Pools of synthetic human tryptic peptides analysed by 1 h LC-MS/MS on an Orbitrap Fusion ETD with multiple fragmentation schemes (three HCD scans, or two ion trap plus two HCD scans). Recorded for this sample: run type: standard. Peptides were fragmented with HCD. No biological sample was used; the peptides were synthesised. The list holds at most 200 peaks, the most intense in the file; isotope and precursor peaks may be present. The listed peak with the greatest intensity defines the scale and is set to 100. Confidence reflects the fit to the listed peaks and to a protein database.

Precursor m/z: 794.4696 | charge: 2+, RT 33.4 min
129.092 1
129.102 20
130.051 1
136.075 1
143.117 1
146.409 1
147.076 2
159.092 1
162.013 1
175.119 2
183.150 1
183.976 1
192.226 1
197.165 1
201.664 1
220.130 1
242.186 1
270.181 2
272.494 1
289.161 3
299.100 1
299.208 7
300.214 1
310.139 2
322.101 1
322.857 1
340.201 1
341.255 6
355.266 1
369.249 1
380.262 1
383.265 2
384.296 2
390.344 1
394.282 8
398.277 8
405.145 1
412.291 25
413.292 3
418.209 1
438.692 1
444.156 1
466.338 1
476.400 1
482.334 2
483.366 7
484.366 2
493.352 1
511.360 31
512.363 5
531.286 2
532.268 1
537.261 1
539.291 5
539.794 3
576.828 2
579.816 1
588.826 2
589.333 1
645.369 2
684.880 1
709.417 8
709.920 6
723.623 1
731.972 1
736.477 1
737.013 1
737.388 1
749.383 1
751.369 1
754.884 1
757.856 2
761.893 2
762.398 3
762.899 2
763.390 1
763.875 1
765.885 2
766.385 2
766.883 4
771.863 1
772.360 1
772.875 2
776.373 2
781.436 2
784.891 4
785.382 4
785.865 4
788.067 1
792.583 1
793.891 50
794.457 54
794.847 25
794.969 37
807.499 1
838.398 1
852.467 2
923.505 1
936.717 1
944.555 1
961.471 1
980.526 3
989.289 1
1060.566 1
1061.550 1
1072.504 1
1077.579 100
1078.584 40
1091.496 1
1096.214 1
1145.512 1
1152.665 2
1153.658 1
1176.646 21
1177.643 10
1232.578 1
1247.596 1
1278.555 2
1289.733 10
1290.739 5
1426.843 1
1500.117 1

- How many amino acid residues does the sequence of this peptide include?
  15 residues.

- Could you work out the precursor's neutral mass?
  In daltons, 1586.925, from (m/z − 1.00728) × 2.

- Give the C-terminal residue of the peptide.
  The residue is arginine (R).

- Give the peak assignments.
  175.119 = y1 +R, 289.161 = y2 +N, 418.209 = y3 +E, 531.286 = y4 +L, 781.436 = y6 +HI, 852.467 = y7 +A, 923.505 = y8 +A, 980.526 = y9 +G, 1077.579 = y10 +P, 539.291 = y10^2, 1176.646 = y11 +V, 588.826 = y11^2, 1289.733 = y12 +I, 645.369 = y12^2, 709.417 = y13^2 +K, 299.208 = b3 +GIK, 412.291 = b4 +I, 511.360 = b5 +V, 736.477 = b8 +PGA, 807.499 = b9 +A, 579.816 = y11-H2O^2, 394.282 = b4-H2O, 493.352 = b5-H2O, 143.117 = a2, 384.296 = a4, 483.366 = a5, 242.186 = int(IK), 341.255 = int(KIV), 300.214 = b3 13C, 413.292 = b4 13C, 484.366 = a5 13C, 512.363 = b5 13C, 539.794 = y10^2 13C, 709.920 = y13^2 13C, 1078.584 = y10 13C, 1177.643 = y11 13C, 1290.739 = y12 13C

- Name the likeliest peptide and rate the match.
  GIKIVPGAAHILENR
Estimated probability: 0.99

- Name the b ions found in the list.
  b3, b4, b5, b8 and b9.

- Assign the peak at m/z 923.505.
  m/z 923.505 is y8: the last 8 residues (AAHILENR), charge 1+.

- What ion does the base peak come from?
  That peak, m/z 1077.579, is y10: the last 10 residues (PGAAHILENR), charge 1+.